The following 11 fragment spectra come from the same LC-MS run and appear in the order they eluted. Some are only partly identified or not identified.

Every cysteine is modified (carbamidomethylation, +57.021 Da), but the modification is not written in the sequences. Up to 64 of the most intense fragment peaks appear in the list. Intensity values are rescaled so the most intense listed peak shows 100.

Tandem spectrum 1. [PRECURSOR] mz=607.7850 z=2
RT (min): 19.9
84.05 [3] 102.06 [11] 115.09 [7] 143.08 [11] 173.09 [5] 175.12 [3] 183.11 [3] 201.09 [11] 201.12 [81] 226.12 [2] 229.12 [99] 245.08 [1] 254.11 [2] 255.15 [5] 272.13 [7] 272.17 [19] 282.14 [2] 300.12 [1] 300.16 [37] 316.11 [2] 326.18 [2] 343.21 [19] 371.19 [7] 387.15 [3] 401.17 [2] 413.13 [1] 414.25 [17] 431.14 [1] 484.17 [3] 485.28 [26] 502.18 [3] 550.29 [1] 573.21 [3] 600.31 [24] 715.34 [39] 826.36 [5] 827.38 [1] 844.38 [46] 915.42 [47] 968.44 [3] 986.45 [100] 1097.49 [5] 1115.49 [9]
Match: no confident match

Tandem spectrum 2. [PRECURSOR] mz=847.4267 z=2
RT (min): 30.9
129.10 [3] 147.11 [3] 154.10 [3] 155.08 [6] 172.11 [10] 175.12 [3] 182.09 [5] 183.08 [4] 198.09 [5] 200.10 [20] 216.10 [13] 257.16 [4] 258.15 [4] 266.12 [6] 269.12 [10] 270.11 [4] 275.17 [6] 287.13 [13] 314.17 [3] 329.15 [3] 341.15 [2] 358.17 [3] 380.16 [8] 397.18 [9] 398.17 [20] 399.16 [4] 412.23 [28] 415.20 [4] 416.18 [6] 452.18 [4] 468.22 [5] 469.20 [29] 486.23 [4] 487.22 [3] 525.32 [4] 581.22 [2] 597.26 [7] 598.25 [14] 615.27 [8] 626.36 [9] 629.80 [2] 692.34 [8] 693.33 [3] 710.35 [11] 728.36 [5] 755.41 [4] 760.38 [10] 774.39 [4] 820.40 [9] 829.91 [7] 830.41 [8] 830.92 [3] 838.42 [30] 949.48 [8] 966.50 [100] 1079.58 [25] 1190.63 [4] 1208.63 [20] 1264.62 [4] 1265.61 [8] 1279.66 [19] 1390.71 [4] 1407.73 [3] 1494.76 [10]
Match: QASQAELPNE(+14.02)SIHQK, probability 0.50
Peak assignments:
| m/z | ion |
|---|---|
| 129.10 | y1-H2O+ |
| 147.11 | y1+ |
| 172.11 | a2+ |
| 182.09 | b2-H2O+ |
| 183.08 | b2-NH3+ |
| 198.09 | SQ-H2O internal |
| 200.10 | b2+ |
| 216.10 | SQ internal |
| 257.16 | y2-H2O+ |
| 258.15 | y2-NH3+ |
| 266.12 | HQ internal |
| 269.12 | b3-H2O+ |
| 270.11 | b3-NH3+ |
| 275.17 | y2+ |
| 287.13 | b3+ |
| 314.17 | AEL internal |
| 329.15 | QAE internal |
| 358.17 | ASQA internal |
| 397.18 | b4-H2O+ |
| 398.17 | b4-NH3+ |
| 412.23 | y3+ |
| 415.20 | b4+ |
| 416.18 | SQAE internal |
| 468.22 | b5-H2O+ |
| 469.20 | b5-NH3+ |
| 486.23 | b5+ |
| 525.32 | y4+ |
| 597.26 | b6-H2O+ |
| 598.25 | b6-NH3+ |
| 615.27 | b6+ |
| 692.34 | PNE(+14.02)SIH internal |
| 710.35 | b13++ |
| 728.36 | b7+ |
| 755.41 | y6+ |
| 838.42 | precursor-H2O++ |
| 949.48 | y8-NH3+ |
| 966.50 | y8+ |
| 1079.58 | y9+ |
| 1190.63 | y10-H2O+ |
| 1208.63 | y10+ |
| 1264.62 | b12-H2O+ |
| 1265.61 | b12-NH3+ |
| 1279.66 | y11+ |
| 1390.71 | y12-NH3+ |
| 1407.73 | y12+ |
| 1494.76 | y13+ |

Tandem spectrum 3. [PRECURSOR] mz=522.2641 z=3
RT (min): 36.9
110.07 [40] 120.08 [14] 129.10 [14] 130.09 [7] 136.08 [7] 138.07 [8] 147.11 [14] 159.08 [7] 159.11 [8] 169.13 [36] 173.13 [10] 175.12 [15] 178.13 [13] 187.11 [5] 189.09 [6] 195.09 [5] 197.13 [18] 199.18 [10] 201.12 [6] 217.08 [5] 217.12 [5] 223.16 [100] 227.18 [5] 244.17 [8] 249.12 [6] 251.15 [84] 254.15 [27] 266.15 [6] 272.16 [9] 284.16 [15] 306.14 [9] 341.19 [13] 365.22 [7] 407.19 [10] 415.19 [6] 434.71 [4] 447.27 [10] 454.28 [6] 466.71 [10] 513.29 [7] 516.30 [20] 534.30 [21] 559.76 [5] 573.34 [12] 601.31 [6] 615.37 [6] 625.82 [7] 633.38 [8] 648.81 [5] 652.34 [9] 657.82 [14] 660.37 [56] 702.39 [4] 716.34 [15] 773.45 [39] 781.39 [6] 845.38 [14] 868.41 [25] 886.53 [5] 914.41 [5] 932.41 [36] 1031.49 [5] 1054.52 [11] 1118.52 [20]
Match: no reliable match

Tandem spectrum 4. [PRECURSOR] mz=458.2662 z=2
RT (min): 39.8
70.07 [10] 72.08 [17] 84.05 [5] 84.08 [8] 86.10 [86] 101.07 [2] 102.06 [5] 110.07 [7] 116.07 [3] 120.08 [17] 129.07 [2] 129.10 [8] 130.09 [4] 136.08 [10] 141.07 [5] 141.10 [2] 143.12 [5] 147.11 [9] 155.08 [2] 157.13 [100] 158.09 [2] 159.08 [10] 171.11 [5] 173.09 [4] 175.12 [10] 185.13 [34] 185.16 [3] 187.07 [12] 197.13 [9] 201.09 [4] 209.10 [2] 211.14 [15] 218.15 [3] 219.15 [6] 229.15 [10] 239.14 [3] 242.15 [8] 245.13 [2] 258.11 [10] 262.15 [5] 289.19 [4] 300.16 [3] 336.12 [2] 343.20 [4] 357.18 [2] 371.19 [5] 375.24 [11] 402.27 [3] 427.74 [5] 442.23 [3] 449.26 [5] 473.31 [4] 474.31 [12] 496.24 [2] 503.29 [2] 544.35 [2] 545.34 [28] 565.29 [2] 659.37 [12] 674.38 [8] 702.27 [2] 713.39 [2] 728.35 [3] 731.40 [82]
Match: ALGEAVISR, probability 0.99
Formula: C39H70N12O13
Peak assignments:
| m/z | ion |
|---|---|
| 72.08 | immonium V |
| 84.05 | immonium E-H2O |
| 86.10 | immonium L/I |
| 102.06 | immonium E |
| 143.12 | LG-CO internal |
| 157.13 | a2+ |
| 158.09 | y1-NH3+ |
| 159.08 | GE-CO internal |
| 171.11 | LG internal |
| 173.09 | EA-CO internal |
| 175.12 | y1+ |
| 185.13 | b2+ |
| 187.07 | GE internal |
| 201.09 | EA internal |
| 242.15 | b3+ |
| 245.13 | y2-NH3+ |
| 258.11 | GEA internal |
| 262.15 | y2+ |
| 300.16 | LGE internal |
| 357.18 | GEAV internal |
| 371.19 | b4+ |
| 375.24 | y3+ |
| 442.23 | b5+ |
| 449.26 | precursor-H2O++ |
| 474.31 | y4+ |
| 545.34 | y5+ |
| 674.38 | y6+ |
| 713.39 | y7-H2O+ |
| 731.40 | y7+ |

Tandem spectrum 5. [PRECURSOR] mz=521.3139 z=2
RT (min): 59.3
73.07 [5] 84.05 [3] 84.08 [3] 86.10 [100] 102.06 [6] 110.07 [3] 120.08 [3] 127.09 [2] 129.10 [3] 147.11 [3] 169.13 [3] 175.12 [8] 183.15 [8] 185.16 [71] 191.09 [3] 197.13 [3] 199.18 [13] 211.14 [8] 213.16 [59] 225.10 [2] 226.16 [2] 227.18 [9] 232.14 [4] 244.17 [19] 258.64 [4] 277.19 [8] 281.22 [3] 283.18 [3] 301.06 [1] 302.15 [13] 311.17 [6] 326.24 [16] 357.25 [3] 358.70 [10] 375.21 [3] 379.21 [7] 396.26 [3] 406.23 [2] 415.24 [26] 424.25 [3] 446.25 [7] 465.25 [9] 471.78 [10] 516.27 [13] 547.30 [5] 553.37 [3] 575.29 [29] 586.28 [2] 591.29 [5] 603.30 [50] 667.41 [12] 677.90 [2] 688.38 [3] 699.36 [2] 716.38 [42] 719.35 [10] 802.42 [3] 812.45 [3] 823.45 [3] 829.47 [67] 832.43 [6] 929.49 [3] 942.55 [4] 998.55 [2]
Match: VILLSHFGR, probability 0.99
Formula: C49H80N14O11
Peak assignments:
| m/z | ion |
|---|---|
| 86.10 | immonium L/I |
| 110.07 | immonium H |
| 120.08 | immonium F |
| 175.12 | y1+ |
| 185.16 | a2+ |
| 199.18 | IL-CO internal |
| 213.16 | b2+ |
| 225.10 | SH internal |
| 227.18 | IL internal |
| 232.14 | y2+ |
| 258.64 | y4++ |
| 302.15 | y5++ |
| 326.24 | b3+ |
| 358.70 | y6++ |
| 379.21 | y3+ |
| 406.23 | y7-H2O++ |
| 415.24 | y7++ |
| 471.78 | y8++ |
| 516.27 | y4+ |
| 586.28 | y5-NH3+ |
| 603.30 | y5+ |
| 716.38 | y6+ |
| 812.45 | y7-NH3+ |
| 829.47 | y7+ |
| 942.55 | y8+ |

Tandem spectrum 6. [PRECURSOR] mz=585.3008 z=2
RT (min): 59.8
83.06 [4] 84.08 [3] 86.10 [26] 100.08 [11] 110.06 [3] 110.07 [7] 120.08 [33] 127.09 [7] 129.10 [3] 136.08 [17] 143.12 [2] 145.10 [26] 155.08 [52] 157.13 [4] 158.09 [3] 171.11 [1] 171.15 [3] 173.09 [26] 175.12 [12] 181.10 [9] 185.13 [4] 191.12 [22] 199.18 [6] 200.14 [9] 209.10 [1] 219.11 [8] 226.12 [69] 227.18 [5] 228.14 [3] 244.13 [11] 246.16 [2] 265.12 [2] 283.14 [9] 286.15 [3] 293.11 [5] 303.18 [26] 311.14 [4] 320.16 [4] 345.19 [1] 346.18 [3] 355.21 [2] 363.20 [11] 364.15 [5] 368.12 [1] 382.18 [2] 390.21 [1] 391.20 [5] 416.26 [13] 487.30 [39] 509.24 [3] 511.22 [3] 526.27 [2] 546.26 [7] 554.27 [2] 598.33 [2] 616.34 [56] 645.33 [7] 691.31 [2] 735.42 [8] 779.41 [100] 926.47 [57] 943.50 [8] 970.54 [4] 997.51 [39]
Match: unidentified

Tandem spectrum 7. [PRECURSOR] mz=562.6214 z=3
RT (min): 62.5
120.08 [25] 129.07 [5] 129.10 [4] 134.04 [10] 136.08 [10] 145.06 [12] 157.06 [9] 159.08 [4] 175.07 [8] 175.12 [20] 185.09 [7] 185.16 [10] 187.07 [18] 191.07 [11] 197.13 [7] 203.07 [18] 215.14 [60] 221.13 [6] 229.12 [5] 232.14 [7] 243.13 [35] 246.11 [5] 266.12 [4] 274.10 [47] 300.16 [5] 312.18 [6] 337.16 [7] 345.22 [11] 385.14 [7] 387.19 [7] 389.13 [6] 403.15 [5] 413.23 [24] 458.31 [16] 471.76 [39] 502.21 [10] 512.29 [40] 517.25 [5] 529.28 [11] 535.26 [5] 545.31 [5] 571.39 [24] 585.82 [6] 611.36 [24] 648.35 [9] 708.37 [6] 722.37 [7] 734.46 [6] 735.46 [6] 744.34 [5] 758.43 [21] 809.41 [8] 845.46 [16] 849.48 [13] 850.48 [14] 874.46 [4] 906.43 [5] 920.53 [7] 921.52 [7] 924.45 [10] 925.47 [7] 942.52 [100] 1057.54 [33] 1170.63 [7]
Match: no reliable match

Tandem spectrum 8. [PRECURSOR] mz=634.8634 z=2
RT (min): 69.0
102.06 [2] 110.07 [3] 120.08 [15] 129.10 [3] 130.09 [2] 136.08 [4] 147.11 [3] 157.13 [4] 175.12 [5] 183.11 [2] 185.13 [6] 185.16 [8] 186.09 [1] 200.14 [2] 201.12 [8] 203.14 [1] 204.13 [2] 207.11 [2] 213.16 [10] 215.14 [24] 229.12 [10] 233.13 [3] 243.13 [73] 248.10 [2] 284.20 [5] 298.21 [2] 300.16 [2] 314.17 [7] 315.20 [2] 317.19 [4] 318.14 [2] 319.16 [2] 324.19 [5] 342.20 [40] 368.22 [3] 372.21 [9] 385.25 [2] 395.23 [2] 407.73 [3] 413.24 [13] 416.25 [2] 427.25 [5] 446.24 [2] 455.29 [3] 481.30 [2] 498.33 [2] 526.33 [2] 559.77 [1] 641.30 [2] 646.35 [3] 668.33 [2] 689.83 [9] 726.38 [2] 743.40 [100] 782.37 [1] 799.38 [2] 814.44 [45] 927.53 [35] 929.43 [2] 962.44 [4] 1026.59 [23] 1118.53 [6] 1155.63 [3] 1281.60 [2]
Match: unidentified

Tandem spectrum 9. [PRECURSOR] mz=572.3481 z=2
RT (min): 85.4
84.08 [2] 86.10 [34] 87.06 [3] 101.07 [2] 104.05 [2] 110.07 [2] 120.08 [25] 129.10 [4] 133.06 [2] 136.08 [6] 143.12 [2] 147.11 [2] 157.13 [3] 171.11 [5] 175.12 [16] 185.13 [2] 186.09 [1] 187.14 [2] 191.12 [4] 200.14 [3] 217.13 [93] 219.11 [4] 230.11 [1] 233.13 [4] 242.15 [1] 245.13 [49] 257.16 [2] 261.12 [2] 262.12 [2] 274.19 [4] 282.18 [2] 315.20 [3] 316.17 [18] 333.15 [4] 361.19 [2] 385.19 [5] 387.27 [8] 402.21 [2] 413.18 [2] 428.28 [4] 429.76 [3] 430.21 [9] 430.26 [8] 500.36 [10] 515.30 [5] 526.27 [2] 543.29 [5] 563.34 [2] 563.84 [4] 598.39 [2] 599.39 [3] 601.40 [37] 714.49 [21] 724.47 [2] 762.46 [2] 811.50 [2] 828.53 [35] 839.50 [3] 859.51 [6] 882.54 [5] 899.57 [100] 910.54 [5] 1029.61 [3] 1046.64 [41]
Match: PFANLTIIVR, probability 0.99
Formula: C54H90N14O13
Peak assignments:
| m/z | ion |
|---|---|
| 86.10 | immonium L/I |
| 87.06 | immonium N |
| 120.08 | immonium F |
| 175.12 | y1+ |
| 186.09 | AN internal |
| 191.12 | FA-CO internal |
| 217.13 | a2+ |
| 219.11 | FA internal |
| 245.13 | b2+ |
| 257.16 | y2-NH3+ |
| 274.19 | y2+ |
| 316.17 | b3+ |
| 333.15 | FAN internal |
| 387.27 | y3+ |
| 402.21 | a4+ |
| 413.18 | b4-NH3+ |
| 430.21 | b4+ |
| 500.36 | y4+ |
| 515.30 | a5+ |
| 526.27 | b5-NH3+ |
| 543.29 | b5+ |
| 563.34 | precursor-H2O++ |
| 563.84 | precursor-NH3++ |
| 601.40 | y5+ |
| 714.49 | y6+ |
| 811.50 | y7-NH3+ |
| 828.53 | y7+ |
| 882.54 | y8-NH3+ |
| 899.57 | y8+ |
| 1029.61 | y9-NH3+ |
| 1046.64 | y9+ |

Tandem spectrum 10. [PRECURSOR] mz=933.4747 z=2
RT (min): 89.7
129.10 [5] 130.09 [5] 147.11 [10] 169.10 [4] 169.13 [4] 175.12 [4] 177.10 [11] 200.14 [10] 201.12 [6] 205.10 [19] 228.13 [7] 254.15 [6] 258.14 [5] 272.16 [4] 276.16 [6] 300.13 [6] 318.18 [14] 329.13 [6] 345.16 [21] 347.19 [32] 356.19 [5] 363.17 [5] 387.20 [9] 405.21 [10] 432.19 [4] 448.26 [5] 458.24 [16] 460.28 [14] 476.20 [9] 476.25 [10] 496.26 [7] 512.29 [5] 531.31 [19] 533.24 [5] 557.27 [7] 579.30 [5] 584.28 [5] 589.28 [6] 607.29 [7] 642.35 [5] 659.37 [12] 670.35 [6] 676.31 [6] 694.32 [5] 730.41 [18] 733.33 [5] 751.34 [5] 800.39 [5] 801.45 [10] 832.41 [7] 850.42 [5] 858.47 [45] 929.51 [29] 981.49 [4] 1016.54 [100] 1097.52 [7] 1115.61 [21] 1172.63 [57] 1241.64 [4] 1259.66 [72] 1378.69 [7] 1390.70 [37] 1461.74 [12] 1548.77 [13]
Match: unidentified

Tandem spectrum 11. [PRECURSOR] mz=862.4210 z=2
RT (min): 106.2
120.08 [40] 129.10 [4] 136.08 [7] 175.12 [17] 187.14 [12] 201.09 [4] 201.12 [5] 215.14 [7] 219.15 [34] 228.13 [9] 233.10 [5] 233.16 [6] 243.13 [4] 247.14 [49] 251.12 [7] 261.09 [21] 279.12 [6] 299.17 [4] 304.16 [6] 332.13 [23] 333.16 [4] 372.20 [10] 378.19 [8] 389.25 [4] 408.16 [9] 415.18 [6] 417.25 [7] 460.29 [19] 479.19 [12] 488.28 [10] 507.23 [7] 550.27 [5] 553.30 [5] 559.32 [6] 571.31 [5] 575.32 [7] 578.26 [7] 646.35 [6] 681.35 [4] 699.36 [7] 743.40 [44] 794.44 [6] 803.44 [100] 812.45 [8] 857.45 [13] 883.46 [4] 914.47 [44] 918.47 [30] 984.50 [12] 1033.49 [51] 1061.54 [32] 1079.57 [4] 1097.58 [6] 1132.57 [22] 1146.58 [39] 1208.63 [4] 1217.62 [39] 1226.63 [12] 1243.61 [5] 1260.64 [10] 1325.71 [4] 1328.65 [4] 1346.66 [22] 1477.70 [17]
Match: unassigned

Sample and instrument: Source species: Methylocystis hydrogenophila. Recorded for this sample: strain: SC2; material: cells. Proteins were digested with trypsin. The instrument used was Q Exactive.